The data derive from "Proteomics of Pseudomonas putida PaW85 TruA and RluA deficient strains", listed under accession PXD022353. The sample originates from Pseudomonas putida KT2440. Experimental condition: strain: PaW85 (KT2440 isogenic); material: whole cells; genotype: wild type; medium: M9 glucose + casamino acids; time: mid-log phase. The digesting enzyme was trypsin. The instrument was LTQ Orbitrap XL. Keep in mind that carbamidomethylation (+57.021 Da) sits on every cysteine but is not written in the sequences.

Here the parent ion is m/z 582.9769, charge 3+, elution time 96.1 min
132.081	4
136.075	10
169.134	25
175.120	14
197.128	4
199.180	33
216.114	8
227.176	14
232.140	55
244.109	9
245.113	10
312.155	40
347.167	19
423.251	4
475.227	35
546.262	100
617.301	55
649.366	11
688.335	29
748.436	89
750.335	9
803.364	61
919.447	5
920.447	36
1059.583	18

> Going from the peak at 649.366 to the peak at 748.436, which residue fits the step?
gap=99.070; residue=valine (V); residue mass=99.068

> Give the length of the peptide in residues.
The peptide is 17 residues long.

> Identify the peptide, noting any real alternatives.
LLVEHGVPVDAAAQDGR
P(correct): 0.99
Runners-up: none in contention

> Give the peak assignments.
m/z 169.13: VP-CO internal
m/z 175.12: y1
m/z 197.13: VP internal
m/z 199.18: a2
m/z 227.18: b2
m/z 232.14: y2
m/z 312.16: PVD internal
m/z 347.17: y3
m/z 423.25: b8 2+
m/z 475.23: y4
m/z 546.26: y5
m/z 617.30: y6
m/z 649.37: b6
m/z 688.34: y7
m/z 748.44: b7
m/z 803.36: y8
m/z 1059.58: b10